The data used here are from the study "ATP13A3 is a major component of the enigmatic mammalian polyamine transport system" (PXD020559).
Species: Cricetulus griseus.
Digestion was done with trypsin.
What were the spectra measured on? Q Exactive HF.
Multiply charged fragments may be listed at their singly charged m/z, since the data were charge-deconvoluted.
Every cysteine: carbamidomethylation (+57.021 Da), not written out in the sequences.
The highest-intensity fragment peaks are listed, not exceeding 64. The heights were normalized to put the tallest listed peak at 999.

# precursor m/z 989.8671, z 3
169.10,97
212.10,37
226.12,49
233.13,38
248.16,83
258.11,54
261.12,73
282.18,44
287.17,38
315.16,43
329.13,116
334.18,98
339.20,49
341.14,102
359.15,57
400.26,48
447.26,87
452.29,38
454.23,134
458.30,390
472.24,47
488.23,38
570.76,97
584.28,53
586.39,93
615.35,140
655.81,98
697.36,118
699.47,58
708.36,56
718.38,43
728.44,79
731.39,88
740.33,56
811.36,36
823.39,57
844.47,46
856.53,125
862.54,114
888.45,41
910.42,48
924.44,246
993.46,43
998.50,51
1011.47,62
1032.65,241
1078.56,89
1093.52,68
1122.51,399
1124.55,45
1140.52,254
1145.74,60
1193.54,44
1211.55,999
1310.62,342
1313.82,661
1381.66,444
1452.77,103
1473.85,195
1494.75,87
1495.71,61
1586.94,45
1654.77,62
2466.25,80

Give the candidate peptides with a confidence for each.
1. (ac)-SGATIVHDTSEAVALCPALGLYLKPITK 0.99

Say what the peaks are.
PA internal = 169.10, y2 = 248.16, b3 = 258.11, PAL internal = 282.18, CPA internal = 329.13, GLY internal = 334.18, PALG internal = 339.20, b4-H2O = 341.14, b4 = 359.15, LGLY internal = 447.26, PALGL internal = 452.29, b5-H2O = 454.23, y4 = 458.30, b5 = 472.24, b11++ = 570.76, y5 = 586.39, PALGLY internal = 615.35, b13++ = 655.81, y6 = 699.47, b7 = 708.36, b8 = 823.39, y7 = 862.54, b9 = 924.44, b10-H2O = 993.46, b10 = 1011.47, y9 = 1032.65, b11-H2O = 1122.51, b11 = 1140.52, y10 = 1145.74, b12-H2O = 1193.54, b12 = 1211.55, b13 = 1310.62, y12 = 1313.82, b14 = 1381.66, y13 = 1473.85, b15 = 1494.75, y14 = 1586.94, b16 = 1654.77

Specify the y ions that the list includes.
y2, y4, y5, y6, y7, y9, y10, y12, y13 and y14.